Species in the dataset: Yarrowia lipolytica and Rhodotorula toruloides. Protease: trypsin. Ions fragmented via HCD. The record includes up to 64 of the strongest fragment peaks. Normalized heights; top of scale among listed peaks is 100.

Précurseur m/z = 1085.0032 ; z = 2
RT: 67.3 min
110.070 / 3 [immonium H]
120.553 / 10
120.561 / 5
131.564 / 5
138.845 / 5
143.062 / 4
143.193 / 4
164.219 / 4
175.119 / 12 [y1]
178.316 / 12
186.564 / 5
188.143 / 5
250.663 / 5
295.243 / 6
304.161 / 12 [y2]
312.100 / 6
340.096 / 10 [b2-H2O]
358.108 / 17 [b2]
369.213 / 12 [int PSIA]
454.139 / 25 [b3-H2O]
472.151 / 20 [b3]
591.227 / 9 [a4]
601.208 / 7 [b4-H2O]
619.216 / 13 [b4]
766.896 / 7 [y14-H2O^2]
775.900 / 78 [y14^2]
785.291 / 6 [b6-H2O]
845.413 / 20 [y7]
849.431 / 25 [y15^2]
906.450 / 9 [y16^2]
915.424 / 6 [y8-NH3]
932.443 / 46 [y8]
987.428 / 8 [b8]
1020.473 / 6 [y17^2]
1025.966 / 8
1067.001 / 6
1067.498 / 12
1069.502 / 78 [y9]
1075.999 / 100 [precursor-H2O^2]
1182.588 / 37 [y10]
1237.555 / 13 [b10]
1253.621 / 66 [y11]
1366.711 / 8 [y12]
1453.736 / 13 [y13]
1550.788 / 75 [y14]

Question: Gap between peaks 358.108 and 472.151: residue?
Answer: Subtraction gives 114.043, which matches the residue mass of asparagine (N) (114.043).

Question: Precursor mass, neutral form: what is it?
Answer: Take the m/z, subtract 1.00728, multiply what remains by 2, and you get 2167.992 Da.

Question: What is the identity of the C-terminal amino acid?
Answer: R (arginine).

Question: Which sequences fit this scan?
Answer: EC[Nethylmaleimide]NFPSIAIHSGLNQEER
Chance of being right: 99%

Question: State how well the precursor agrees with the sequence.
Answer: From the calculated m/z, 1085.0051, an error of -1.8 ppm follows.

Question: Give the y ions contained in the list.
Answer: y1, y2, y7, y8, y9, y10, y11, y12, y13, y14, y15, y16 and y17.